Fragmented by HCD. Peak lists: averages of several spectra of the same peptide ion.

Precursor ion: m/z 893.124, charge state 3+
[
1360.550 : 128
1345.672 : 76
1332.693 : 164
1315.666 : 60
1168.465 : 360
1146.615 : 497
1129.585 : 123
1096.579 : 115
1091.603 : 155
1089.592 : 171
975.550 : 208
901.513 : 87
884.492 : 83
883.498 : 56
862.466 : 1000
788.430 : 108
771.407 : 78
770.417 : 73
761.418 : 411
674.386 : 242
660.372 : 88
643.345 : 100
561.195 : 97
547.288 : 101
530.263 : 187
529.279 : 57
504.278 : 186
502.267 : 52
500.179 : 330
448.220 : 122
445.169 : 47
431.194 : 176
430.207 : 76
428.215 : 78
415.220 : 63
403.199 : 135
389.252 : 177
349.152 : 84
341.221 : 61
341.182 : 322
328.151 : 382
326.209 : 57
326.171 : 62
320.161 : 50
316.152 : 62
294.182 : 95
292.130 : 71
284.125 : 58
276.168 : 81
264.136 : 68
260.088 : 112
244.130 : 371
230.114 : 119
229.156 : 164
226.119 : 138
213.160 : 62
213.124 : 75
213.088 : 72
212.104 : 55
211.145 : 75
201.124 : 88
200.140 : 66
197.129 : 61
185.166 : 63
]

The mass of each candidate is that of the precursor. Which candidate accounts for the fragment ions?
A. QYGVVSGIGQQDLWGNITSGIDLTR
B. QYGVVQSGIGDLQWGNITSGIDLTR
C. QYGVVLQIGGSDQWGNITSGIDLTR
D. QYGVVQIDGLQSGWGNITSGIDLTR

QYGVVLQIGGSDQWGNITSGIDLTR, candidate C. How many b and y ions does each candidate match? 15 for A, 15 for B, 18 for C and 16 for D.

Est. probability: 0.99
Fragment assignments: {"185.166": "int(VL-CO)", "213.160": "int(VL)", "244.130": "y4-NH3^2+", "260.088": "int(GSD)", "264.136": "a2", "276.168": "y2", "292.130": "b2", "320.161": "int(YGV)", "341.221": "int(VLQ)", "349.152": "b3", "389.252": "y3", "430.207": "b4-H2O", "431.194": "b4-NH3", "448.220": "b4", "504.278": "y4", "529.279": "b5-H2O", "530.263": "b5-NH3", "547.288": "b5", "643.345": "b6-NH3", "660.372": "b6", "674.386": "y6", "761.418": "y7", "770.417": "b7-H2O", "771.407": "b7-NH3", "788.430": "b7", "862.466": "y8", "883.498": "b8-H2O", "884.492": "b8-NH3", "901.513": "b8", "975.550": "y9", "1089.592": "y10", "1129.585": "y11-NH3", "1146.615": "y11", "1315.666": "y12-NH3", "1332.693": "y12", "1345.672": "b13"}